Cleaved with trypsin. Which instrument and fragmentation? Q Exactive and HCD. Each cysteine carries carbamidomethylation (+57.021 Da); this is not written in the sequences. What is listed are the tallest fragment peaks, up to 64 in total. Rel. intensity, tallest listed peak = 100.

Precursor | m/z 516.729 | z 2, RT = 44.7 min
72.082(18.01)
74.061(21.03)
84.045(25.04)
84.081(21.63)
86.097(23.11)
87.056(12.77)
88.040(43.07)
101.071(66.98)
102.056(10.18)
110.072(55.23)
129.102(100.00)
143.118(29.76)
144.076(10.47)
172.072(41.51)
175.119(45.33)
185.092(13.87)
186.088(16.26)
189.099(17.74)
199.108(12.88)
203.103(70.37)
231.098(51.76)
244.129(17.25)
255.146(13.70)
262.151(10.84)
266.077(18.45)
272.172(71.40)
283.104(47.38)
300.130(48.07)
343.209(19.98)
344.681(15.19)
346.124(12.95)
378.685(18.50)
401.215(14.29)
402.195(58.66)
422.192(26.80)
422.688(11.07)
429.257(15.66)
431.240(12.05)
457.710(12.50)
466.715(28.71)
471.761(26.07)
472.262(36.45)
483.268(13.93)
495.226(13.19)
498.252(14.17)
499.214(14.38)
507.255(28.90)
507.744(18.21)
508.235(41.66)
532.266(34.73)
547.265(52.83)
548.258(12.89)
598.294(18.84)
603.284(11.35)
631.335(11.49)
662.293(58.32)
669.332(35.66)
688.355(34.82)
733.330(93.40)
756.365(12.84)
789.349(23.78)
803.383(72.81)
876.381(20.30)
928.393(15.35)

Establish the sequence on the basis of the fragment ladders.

For the precursor at m/z 516.729 in charge state 2+, the neutral mass is 1031.443 Da.

y ions in order from the C-terminus, measured from water plus a proton (19.018):
y1 175.119: +156.101 = R
y2 272.172: +97.053 = P
y3 343.209: +71.037 = A
y5 547.265: +204.056 = a gap that could be G + M(+15.99)
y6 662.293: +115.028 = D
y7 733.330: +71.037 = A
Between the last y ion and the whole peptide (MH+): 299.12 = an unassigned stretch

b ladder, read from the N-terminal end, beginning with a proton (1.007):
b2 172.072: +171.065 = a gap that could be G + N
b3 300.130: +128.058 = Q

These steps get as far as (171.065 Da)QAD(204.056 Da)APR, leaving the gaps open.

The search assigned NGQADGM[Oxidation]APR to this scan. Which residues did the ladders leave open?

171.065: NG, 171.064 by calculation
204.056: GM[Oxidation], 204.057 by calculation
Its calculated mass is 1031.445 Da, and the precursor gives 1031.443.

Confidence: 99%
What each peak is: 84.045 is imm(Q-17), 87.056 is a(1), 88.040 is imm(D), 101.071 is imm(Q), 144.076 is a(2), 172.072 is b(2), 175.119 is y(1), 255.146 is y(2)-17, 272.172 is y(2), 283.104 is b(3)-17, 300.130 is b(3), 343.209 is y(3), 422.192 is y(8)-18^2, 422.688 is y(8)-17^2, 483.268 is y(5)-64, 547.265 is y(5), 598.294 is y(6)-64, 662.293 is y(6), 669.332 is y(7)-64, 733.330 is y(7)